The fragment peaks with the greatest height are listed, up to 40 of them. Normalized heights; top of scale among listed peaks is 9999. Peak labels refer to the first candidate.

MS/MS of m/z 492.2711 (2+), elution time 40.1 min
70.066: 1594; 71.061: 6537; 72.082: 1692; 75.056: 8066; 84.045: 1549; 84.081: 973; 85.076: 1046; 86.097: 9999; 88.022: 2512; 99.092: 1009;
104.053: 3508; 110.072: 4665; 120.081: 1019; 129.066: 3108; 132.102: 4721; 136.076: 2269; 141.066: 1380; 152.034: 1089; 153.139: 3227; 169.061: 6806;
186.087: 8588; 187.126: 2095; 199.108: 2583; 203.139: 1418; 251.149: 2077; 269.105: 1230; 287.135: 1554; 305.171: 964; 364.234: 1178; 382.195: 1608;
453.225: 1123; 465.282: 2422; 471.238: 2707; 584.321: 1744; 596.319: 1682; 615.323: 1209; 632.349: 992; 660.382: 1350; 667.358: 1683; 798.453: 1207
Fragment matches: 132.102 (y1 +I); 203.139 (y2 +A); 471.238 (y4 +HM); 584.321 (y5 +L); 798.453 (y7 +TL); 186.087 (b2 +GQ); 287.135 (b3 +T); 453.225 (y4-H2O); 169.061 (b2-NH3); 632.349 (b6-H2O); 382.195 (b7-H2O(2+)); 251.149 (int(LH)); 269.105 (int(HM)); 364.234 (int(LLH)); 465.282 (int(TLLH)); 84.045 (Q-NH3 immonium); 86.097 (L/I immonium); 104.053 (M immonium); 110.072 (H immonium)
Sequences that fit:
1) GQTLLHMAI (confident, 99%)
Molecular formula: C43H74N12O12S; Theoretical neutral mass: 982.5270 Da; Mass error: +0.7 ppm; Cleavages seen: 6 of 8; From protein: Rabankyrin-5 (ANKFY1, Q9P2R3); Taxon: Homo sapiens; Order taken from the database: G1-Q2, H6-M7

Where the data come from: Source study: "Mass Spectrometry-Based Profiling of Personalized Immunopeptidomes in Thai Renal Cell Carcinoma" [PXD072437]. The sample was obtained from Homo sapiens. These are peptides measured without any protease digest. Spectra were acquired on Q Exactive HF.